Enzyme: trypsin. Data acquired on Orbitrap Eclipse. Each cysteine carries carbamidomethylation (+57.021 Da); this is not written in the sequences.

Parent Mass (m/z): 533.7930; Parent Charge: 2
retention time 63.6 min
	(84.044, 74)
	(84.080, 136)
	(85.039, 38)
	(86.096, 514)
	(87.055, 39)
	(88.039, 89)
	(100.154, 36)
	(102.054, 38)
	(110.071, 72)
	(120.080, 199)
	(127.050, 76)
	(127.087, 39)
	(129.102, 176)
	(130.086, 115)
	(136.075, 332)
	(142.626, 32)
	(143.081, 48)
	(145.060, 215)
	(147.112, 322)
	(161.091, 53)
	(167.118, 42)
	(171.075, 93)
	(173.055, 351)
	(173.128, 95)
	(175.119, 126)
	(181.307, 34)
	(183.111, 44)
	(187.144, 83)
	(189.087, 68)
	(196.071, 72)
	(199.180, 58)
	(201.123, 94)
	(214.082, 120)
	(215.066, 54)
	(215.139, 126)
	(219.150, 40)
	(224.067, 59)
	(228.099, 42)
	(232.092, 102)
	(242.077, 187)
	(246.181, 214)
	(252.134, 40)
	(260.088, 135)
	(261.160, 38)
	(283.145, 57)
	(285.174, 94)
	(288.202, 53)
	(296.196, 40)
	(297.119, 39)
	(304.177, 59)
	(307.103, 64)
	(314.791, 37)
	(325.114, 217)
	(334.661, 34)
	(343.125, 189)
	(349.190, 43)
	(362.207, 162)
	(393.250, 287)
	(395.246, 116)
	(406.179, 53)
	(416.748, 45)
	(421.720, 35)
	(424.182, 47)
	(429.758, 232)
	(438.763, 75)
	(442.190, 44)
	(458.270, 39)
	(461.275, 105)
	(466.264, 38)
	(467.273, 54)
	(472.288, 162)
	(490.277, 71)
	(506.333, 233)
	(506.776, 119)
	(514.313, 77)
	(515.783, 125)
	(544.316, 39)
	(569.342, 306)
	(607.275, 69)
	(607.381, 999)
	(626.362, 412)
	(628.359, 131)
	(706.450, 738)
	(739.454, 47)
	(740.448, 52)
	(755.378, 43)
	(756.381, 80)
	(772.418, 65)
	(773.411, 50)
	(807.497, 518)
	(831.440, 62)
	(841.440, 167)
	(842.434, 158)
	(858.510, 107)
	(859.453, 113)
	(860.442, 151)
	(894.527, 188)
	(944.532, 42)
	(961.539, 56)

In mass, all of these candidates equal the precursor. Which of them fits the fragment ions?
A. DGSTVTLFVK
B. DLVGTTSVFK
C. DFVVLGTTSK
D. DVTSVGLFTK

A = DGSTVTLFVK.

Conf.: 99%
Peak labels:
imm K-NH3 84.08
imm L/I 86.10
a1+ 88.04
imm F 120.08
y1-H2O+ 129.10
y1-NH3+ 130.09
a2+ 145.06
y1+ 147.11
internal-ST-CO 161.09
internal-ST-H2O 171.08
b2+ 173.06
internal-TV-CO 173.13
internal-TV-H2O 183.11
internal-TL-CO 187.14
internal-ST 189.09
internal-TV 201.12
internal-TL 215.14
a3+ 232.09
b3-H2O+ 242.08
y2+ 246.18
b3+ 260.09
internal-LF 261.16
b4-H2O+ 343.13
internal-TLF 362.21
y3+ 393.25
y7-H2O++ 395.25
y8-H2O++ 438.76
b5-H2O+ 442.19
internal-VTLF 461.28
y9-H2O++ 467.27
y4+ 506.33
y5+ 607.38
y6+ 706.45
y7+ 807.50
y8+ 894.53